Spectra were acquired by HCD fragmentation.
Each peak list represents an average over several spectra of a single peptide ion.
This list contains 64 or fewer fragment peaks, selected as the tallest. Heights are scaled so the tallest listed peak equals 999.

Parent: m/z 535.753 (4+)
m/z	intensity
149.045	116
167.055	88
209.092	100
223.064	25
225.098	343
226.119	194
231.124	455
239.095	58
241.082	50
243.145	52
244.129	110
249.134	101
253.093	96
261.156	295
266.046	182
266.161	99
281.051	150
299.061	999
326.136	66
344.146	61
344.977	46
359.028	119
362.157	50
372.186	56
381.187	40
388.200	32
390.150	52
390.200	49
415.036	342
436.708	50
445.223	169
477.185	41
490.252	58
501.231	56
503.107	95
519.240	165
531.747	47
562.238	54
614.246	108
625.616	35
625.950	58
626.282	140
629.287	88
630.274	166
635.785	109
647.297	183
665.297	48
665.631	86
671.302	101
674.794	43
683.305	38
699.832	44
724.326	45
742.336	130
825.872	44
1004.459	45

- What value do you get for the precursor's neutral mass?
  The calculation (m/z − 1.00728) × 4 returns 2138.983 Da.

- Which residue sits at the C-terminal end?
  Residue: lysine (K).

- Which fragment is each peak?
  243.15 y2-H2O | 244.13 y2-NH3 | 249.13 b2-NH3 | 261.16 y2 | 266.16 b2 | 344.15 int HSH-H2O | 362.16 int HSH | 372.19 y3-H2O | 381.19 int HDK | 388.20 y6^2 | 390.15 int HHD | 390.20 y3 | 436.71 y7-NH3^2 | 445.22 y7^2 | 477.19 int SHHD | 490.25 b4 | 501.23 y4-H2O | 519.24 y4 | 625.62 y15^3 | 625.95 y15^3+i | 626.28 b10^2 | 629.29 y5-H2O | 630.27 y5-NH3 | 635.79 y10^2 | 647.30 y5 | 665.30 b16^3 | 665.63 b16^3+i | 671.30 y16^3 | 674.79 b11-NH3^2 | 683.31 b11^2 | 699.83 y11^2 | 724.33 b6-H2O | 742.34 b6 | 825.87 y13^2 | 1004.46 y8

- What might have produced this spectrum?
  KHSHHDKHEDNKQEENK
Certainty: confident

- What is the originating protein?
  Filaggrin (FLG, P20930), residues 103 to 119.

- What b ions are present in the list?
  b2, b4, b6, b10, b11 and b16.

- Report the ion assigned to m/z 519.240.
  At m/z 519.240: y4, corresponding to the last 4 residues (EENK), charge 1+.

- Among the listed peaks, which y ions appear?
  y2, y3, y4, y5, y6, y7, y8, y10, y11, y13, y15 and y16.